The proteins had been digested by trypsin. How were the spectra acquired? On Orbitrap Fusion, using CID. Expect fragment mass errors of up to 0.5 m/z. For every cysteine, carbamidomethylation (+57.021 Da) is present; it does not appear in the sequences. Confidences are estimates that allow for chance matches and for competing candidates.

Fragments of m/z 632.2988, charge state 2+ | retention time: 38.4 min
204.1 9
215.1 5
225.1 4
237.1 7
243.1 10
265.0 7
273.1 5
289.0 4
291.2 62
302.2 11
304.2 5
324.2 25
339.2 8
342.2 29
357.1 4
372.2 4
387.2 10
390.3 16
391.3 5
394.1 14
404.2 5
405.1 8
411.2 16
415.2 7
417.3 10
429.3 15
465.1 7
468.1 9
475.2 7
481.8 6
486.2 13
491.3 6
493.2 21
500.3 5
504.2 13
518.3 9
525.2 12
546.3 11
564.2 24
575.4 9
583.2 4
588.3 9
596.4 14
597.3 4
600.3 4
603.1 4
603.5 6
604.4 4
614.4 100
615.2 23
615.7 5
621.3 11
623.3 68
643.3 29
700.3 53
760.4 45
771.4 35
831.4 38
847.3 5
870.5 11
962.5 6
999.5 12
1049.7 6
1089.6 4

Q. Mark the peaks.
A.
y(2) +ER 304.2
y(3) +L 417.3
y(4) +T 518.3
y(5) +G 575.4
y(7) +QG 760.4
y(8) +A 831.4
y(9) +M 962.5
y(9)++ 481.8
y(10) +S 1049.7
y(10)++ 525.2
b(2) +VD 215.1
b(3) +S 302.2
b(5) +MA 504.2
b(9) 847.3
b(11) +LE 1089.6
y(4)-H2O 500.3
b(4)-H2O 415.2
b(5)-H2O 486.2
a(4) 405.1
precursor-H2O++ 623.3

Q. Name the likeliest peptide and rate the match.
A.
#1 VDSMAQGGTLER (near certain, 99%)